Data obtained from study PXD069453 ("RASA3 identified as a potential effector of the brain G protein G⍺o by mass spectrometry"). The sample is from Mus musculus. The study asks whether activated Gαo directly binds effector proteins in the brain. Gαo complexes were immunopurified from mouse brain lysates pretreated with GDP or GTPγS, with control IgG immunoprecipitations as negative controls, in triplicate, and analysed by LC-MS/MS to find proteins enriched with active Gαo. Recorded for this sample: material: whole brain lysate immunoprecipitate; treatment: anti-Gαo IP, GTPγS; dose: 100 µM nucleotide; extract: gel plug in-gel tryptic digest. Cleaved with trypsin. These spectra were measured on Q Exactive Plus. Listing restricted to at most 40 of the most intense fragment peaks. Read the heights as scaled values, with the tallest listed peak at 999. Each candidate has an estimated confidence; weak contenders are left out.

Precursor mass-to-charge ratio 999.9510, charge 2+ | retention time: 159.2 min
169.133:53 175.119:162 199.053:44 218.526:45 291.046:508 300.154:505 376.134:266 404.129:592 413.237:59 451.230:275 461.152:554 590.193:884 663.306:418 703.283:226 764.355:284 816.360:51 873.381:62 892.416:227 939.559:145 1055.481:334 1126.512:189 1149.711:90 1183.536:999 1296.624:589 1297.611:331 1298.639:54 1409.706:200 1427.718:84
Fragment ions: 175.119 -> y1, 291.046 -> b2, 300.154 -> int. LGE, 376.134 -> a3, 404.129 -> b3, 413.237 -> int. LGEI, 451.230 -> y3, 461.152 -> b4, 590.193 -> b5, 663.306 -> y5, 703.283 -> b6, 764.355 -> y6, 816.360 -> b7, 873.381 -> b8, 892.416 -> y7, 1055.481 -> y8, 1126.512 -> y9, 1183.536 -> y10, 1296.624 -> y11, 1409.706 -> y12
Best hit: C[+39.9949]M[+15.9949]LGEILGAYQTPDFER
Posterior probability: 90%
Also possible: none
PTMs: cyclised carbamidomethylation on C1 and oxidation on M2
Calculated monoisotopic mass: 1997.8863 Da
Cleavages seen: 13 of 16
Source protein: Myosin phosphatase Rho-interacting protein (Mprip, Q5SWZ5)
Residues: 1548-1564
Neutral mass: 1997.887 Da
Order not fixed by the main ion series: C1-M2, P13-D14, F15-E16